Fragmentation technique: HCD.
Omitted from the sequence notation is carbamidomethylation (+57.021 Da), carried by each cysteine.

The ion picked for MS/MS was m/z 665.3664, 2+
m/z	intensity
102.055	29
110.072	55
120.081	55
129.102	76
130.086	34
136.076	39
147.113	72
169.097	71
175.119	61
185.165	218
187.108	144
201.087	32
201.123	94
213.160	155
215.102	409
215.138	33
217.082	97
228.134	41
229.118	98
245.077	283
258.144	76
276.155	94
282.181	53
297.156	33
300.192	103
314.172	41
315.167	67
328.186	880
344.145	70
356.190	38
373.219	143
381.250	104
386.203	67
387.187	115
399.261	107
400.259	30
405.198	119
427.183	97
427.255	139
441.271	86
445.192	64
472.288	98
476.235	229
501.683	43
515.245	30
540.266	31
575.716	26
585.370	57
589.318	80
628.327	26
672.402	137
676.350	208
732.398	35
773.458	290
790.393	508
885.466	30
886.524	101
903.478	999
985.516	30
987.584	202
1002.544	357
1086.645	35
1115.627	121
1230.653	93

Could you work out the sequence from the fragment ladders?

The precursor ion at m/z 665.3664 carries charge 2+, so its neutral mass is 1328.718 Da.

y-ion ladder, read starting at the C-terminus, from H2O plus a proton (19.018):
y1 147.113: +128.095 = K
y2 276.155: +129.042 = E
y3 405.198: +129.043 = E
y4 476.235: +71.037 = A
y5 589.318: +113.083 = L/I
y6 676.350: +87.032 = S
y7 790.393: +114.043 = N
y8 903.478: +113.085 = L/I
y9 1002.544: +99.066 = V
y10 1115.627: +113.083 = L/I
y11 1230.653: +115.026 = D
Spacing between the final y ion and MH+: 99.07 = V

b ladder (N-terminus first), start = proton (1.007):
b2 215.102: +214.095 = maybe D + V; order not shown
b3 328.186: +113.084 = L/I
b4 427.255: +99.069 = V

Match: VDLVLNSLAEEK, calculated mass 1328.719 Da. These steps cannot tell L from I.

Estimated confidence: secure, 99%
Annotated peaks: 102.055 is immonium E, 129.102 is y1-18, 130.086 is y1-17, 147.113 is y1, 185.165 is int LV-28, 187.108 is a2, 201.087 is int AE, 201.123 is int SL, 213.160 is int LV, 215.102 is b2, 228.134 is int LN, 229.118 is int DL, 258.144 is y2-18, 276.155 is y2, 297.156 is int LNS-18, 300.192 is a3, 314.172 is int LAE, 315.167 is int LNS, 328.186 is b3, 386.203 is int NSLA, 387.187 is y3-18, 399.261 is a4, 405.198 is y3, 427.255 is b4, 441.271 is int DLVL, 476.235 is y4, 589.318 is y5, 676.350 is y6, 790.393 is y7, 885.466 is y8-18, 903.478 is y8, 985.516 is y9-17, 1002.544 is y9, 1115.627 is y10, 1230.653 is y11